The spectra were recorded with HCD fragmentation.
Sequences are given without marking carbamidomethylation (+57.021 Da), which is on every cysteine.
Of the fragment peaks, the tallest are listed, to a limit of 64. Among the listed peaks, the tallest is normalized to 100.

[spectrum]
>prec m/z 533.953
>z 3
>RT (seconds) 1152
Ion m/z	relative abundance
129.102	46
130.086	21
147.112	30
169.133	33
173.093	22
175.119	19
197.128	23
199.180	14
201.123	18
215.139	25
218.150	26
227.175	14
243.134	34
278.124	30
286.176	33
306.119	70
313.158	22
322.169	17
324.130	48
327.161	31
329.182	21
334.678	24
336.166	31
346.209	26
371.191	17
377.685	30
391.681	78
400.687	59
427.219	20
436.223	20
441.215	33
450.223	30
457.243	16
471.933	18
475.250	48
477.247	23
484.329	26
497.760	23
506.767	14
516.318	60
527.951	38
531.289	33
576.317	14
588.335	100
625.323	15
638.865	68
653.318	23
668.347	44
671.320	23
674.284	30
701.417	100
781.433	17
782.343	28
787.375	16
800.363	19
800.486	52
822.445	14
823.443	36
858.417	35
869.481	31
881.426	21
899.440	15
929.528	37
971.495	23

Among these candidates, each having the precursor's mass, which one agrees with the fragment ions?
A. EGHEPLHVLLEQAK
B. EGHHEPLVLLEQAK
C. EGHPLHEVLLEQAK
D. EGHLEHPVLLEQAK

C = EGHPLHEVLLEQAK.

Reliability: very strong, 99%
Annotation: 129.10 = y1-H2O, 130.09 = y1-NH3, 147.11 = y1, 199.18 = int. LL-CO, 201.12 = y2-NH3, 215.14 = int. LE-CO, 218.15 = y2, 227.18 = int. LL, 243.13 = int. LE, 306.12 = b3-H2O, 324.13 = b3, 327.16 = b6-H2O(2+), 329.18 = y3-NH3, 336.17 = b6(2+), 346.21 = y3, 371.19 = int. LEQ, 391.68 = b7-H2O(2+), 400.69 = b7(2+), 441.22 = b8-H2O(2+), 450.22 = b8(2+), 457.24 = y4-H2O, 471.93 = y12(3+), 475.25 = y4, 477.25 = int. PLHE, 497.76 = b9-H2O(2+), 506.77 = b9(2+), 527.95 = precursor-H2O(3+), 576.32 = int. PLHEV, 588.34 = y5, 638.87 = y11(2+), 653.32 = b6-H2O, 671.32 = b6, 701.42 = y6, 800.36 = b7, 800.49 = y7, 881.43 = b8-H2O, 899.44 = b8, 929.53 = y8